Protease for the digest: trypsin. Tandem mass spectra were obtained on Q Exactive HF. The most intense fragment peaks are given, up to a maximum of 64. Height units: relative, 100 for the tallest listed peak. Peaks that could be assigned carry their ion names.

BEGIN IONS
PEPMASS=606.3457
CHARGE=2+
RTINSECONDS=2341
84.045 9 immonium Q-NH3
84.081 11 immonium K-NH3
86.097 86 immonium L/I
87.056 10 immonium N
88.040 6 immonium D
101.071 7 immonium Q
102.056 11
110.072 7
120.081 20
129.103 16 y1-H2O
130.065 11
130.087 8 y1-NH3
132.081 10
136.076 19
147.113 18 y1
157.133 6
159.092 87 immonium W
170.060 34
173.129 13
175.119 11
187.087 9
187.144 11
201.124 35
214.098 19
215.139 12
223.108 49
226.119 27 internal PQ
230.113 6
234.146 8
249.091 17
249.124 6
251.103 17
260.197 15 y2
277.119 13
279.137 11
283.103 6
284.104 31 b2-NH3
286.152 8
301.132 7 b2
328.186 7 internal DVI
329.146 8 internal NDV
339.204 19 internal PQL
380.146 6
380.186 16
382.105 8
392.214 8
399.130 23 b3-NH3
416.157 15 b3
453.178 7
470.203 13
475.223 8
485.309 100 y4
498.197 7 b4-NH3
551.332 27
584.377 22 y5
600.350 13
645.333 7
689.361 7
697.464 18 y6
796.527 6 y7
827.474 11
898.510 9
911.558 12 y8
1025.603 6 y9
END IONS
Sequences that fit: {"WNDVIVPQLK": "99%"}
PTMs: none
Chemical formula: C57H90N14O15
Mass error: +4.8 ppm
Matched intensity: 53%
Observed mass: 1210.677 Da
Termini: one end was not made by the enzyme